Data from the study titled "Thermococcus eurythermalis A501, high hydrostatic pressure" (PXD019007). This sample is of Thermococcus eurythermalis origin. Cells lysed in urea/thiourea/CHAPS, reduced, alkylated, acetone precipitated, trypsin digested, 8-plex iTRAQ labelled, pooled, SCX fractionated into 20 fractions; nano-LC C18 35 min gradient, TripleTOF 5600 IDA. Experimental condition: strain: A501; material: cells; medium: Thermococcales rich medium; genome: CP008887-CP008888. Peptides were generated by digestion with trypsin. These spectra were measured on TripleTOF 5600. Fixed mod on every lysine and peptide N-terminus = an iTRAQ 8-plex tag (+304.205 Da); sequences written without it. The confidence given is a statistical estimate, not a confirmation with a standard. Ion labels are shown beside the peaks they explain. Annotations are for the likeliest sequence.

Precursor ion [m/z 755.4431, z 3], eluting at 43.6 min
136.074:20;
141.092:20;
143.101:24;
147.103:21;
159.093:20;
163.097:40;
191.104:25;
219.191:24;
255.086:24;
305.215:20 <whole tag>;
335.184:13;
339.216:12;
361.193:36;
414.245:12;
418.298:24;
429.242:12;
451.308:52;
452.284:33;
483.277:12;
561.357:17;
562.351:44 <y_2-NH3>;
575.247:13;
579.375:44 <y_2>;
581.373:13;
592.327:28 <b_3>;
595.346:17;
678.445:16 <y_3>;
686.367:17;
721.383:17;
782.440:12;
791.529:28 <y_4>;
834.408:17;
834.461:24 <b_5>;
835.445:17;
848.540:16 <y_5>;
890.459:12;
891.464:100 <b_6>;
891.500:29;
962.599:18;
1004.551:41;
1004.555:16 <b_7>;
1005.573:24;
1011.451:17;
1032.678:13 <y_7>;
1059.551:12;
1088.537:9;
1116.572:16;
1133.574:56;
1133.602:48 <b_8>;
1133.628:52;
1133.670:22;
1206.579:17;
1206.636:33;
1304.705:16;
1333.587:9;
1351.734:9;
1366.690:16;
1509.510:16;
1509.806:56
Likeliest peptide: ATDELGLEVALGLVQK
Posterior probability: 0.99
Elemental formula: C87[13C]14H174N24[15N]2O31
Monoisotopic mass: 2263.3249 Da
Mass error: -7.7 ppm
Backbone bonds with an ion: 10 of 15
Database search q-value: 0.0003
Observed mass: 2263.307 Da
Order not shown by the fragments: A1-D3, E4-L5, A10-L11, Q15-K16